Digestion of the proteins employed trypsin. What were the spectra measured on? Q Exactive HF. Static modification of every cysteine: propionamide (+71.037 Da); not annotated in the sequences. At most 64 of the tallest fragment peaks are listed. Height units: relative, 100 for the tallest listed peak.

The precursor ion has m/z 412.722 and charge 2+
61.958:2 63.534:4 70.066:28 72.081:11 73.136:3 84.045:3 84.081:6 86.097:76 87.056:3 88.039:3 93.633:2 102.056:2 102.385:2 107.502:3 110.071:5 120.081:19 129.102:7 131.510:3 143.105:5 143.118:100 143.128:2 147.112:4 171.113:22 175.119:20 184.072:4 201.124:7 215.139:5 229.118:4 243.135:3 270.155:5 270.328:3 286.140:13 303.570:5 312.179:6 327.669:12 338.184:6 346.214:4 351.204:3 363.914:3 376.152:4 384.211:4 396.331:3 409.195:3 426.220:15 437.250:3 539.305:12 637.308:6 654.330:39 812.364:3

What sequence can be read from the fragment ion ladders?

With a charge of 2+, the precursor at m/z 412.722 amounts to 823.429 Da as a neutral molecule.

y ladder as read from the C-terminus, with water plus a proton (19.018) as the base:
y1 175.119: +156.101 = R
y2 312.179: +137.060 = H
y3 426.220: +114.041 = N
y4 539.305: +113.085 = L/I
y5 654.330: +115.025 = D
MH+ minus the last y ion: 170.11 = possibly A + V, or G + L/I (order not shown)

Beginning at a proton (1.007), read the b ions from the N-terminus:
b2 171.113: +170.106 = possibly A + V, or G + L/I (order not shown)
b3 286.140: +115.027 = D

Putting the steps together: {170.106}DLNHR. This is not a full sequence. L stands for leucine or isoleucine, which have the same mass.

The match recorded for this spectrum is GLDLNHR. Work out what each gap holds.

Gap 170.106 -> GL (170.106)
Calculated mass 823.430 Da; observed 823.429 Da.

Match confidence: 0.99
Peak assignments: L/I immonium (86.097) | N immonium (87.056) | D immonium (88.039) | H immonium (110.071) | a2 (143.118) | b2 (171.113) | y1 (175.119) | int. LD-CO (201.124) | int. LD (229.118) | y4²⁺ (270.155) | b3 (286.140) | y2 (312.179) | y5²⁺ (327.669) | y6²⁺ (384.211) | y3-NH3 (409.195) | y3 (426.220) | y4 (539.305) | y5-NH3 (637.308) | y5 (654.330)